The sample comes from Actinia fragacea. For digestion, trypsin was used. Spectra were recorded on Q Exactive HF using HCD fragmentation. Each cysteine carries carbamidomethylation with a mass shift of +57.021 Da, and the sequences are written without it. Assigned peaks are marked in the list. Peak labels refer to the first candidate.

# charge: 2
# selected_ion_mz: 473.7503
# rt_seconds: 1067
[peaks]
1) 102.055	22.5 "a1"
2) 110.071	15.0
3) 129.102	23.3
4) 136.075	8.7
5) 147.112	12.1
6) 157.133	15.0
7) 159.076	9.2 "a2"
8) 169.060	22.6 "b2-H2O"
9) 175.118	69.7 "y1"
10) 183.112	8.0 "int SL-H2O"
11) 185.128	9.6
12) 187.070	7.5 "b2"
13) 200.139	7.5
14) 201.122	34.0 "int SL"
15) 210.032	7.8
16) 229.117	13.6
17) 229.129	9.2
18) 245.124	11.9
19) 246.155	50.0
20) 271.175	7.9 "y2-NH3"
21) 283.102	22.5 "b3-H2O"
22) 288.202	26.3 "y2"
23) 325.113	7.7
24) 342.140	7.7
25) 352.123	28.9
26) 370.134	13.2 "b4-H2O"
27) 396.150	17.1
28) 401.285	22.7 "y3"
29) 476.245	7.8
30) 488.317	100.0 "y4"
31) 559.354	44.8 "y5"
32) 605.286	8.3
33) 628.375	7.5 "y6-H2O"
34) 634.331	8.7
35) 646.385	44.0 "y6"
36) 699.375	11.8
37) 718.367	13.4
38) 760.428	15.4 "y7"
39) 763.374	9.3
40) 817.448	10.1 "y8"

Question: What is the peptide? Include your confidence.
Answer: EGNSASLIR [high]